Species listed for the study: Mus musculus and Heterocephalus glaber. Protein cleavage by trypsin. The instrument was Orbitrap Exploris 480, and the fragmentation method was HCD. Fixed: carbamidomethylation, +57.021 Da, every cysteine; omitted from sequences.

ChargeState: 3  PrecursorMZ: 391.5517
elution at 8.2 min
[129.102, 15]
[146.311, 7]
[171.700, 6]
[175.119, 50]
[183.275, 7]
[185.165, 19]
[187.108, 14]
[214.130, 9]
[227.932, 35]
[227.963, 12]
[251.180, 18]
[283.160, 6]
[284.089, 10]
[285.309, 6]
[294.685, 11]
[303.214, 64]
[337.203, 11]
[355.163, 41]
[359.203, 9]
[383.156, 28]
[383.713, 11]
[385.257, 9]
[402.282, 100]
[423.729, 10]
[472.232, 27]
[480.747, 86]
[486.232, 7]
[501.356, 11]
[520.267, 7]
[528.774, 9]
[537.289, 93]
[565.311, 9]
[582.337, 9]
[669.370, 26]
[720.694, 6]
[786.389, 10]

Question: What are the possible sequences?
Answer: VLNEEERKR
Certainty: 0.99

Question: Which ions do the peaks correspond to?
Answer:
| m/z | ion |
|---|---|
| 175.119 | y1 |
| 185.165 | a2 |
| 294.685 | y4(2+) |
| 303.214 | y2 |
| 359.203 | y5(2+) |
| 423.729 | y6(2+) |
| 472.232 | y7-17(2+) |
| 480.747 | y7(2+) |
| 528.774 | y8-17(2+) |
| 537.289 | y8(2+) |

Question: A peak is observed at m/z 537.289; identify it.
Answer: m/z 537.289 is labelled y8(2+), which refers to the last 8 residues (LNEEERKR), charge 2+.

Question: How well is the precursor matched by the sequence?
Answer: m/z calculated: 391.5509. Resulting error: +2.0 ppm.